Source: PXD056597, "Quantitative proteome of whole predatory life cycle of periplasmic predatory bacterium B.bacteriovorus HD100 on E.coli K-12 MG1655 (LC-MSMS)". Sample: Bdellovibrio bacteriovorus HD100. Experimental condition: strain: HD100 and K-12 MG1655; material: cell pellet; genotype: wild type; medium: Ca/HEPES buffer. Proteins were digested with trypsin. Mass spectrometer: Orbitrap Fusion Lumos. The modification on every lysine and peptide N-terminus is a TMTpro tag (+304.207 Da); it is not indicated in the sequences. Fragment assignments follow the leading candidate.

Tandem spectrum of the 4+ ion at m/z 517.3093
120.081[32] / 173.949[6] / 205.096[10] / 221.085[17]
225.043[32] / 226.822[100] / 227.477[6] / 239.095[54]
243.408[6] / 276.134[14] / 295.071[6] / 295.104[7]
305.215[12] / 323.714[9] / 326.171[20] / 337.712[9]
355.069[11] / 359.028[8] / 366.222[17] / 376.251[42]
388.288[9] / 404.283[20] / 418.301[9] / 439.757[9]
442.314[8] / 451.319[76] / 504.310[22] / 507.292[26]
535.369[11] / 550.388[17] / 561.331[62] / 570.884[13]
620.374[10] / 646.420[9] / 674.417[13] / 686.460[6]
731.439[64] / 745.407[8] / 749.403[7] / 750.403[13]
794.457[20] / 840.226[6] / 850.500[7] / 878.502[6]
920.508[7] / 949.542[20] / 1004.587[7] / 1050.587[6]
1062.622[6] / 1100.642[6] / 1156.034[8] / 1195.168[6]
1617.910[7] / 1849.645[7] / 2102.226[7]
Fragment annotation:
y1: 451.319
y2: 550.388
y4: 794.457
y6: 1004.587
b1: 376.251
b2: 504.310
b3: 561.331
b4: 674.417
b5: 731.439
b6: 878.502
b7: 949.542
b8: 1062.622
y7-NH3: 1100.642
a4: 646.420
GF internal: 205.096
GFA internal: 276.134
PID internal: 326.171
imm F: 120.081
tag ion: 305.215
Peptide call: AQGIGFAIPIDEVK
Est. probability: 99%
Modified residues: only the fixed ones
Chemical formula: C83[13C]14H158N18[15N]4O26
Calculated mass: 2065.2069 Da
Intensity explained: 48%
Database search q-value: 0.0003
Precursor neutral mass: 2065.208 Da
Order not fixed by the main ion series: P9-I10, D11-E12